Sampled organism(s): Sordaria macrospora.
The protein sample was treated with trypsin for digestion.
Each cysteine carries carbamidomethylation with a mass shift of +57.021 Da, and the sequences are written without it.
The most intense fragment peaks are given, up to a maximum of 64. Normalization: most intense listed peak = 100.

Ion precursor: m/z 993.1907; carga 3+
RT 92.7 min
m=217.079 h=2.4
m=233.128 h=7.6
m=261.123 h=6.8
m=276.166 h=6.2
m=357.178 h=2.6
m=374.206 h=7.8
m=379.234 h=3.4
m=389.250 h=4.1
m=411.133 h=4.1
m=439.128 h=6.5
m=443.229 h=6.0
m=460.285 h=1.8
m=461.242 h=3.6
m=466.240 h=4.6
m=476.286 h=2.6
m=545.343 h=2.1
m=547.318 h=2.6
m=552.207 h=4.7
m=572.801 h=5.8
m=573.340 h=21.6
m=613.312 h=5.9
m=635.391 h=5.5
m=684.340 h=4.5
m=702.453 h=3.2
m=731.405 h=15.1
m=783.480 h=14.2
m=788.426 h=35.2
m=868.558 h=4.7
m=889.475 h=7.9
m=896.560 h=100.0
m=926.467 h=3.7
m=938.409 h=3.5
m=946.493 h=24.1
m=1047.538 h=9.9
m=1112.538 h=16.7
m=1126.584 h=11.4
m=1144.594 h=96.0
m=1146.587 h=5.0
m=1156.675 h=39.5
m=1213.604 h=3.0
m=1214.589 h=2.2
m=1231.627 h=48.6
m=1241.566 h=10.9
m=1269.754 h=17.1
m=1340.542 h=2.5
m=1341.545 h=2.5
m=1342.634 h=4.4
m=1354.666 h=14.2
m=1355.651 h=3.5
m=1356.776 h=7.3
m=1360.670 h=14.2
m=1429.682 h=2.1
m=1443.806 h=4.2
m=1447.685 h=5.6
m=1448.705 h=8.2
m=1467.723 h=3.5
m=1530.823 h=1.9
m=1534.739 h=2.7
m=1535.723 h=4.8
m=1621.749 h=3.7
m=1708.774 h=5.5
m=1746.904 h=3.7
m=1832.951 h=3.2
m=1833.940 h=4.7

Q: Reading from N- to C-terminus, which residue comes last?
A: Arginine [R].

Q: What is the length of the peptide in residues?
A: Residues: 30.

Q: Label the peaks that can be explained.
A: y2 at 276.166; y3 at 389.250; y4 at 460.285; y5 at 547.318; y7 at 731.405; y8 at 788.426; y9 at 889.475; y10 at 946.493; y11 at 1047.538; y12 at 1144.594; y12^2+ at 572.801; y13 at 1231.627; y14 at 1360.670; y15 at 1447.685; y16 at 1534.739; y17 at 1621.749; y18 at 1708.774; b6 at 573.340; b8 at 783.480; b9 at 896.560; b11 at 1156.675; b12 at 1269.754; b13 at 1356.776; b14 at 1443.806; b17 at 1746.904; b18 at 1833.940; y12-H2O at 1126.584; y13-H2O at 1213.604; y13-NH3 at 1214.589; y14-H2O at 1342.634; y15-H2O at 1429.682; a6 at 545.343; a9 at 868.558; internal-SE at 217.079; internal-PY-CO at 233.128; internal-PY at 261.123; internal-PTGT at 357.178; internal-LPY at 374.206; internal-PPAL at 379.234; internal-PPPAL at 476.286

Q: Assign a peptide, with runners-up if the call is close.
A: PPPPALPILPYLSSSSESPTGTGPSSALTR
Posterior probability: 99%

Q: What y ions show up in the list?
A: y2, y3, y4, y5, y7, y8, y9, y10, y11, y12, y13, y14, y15, y16, y17 and y18.

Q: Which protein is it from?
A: NAD(+) diphosphatase (SMACR_06704, A0A8S8ZWD5), residues 2 to 31.

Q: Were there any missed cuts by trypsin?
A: Missed sites: 0.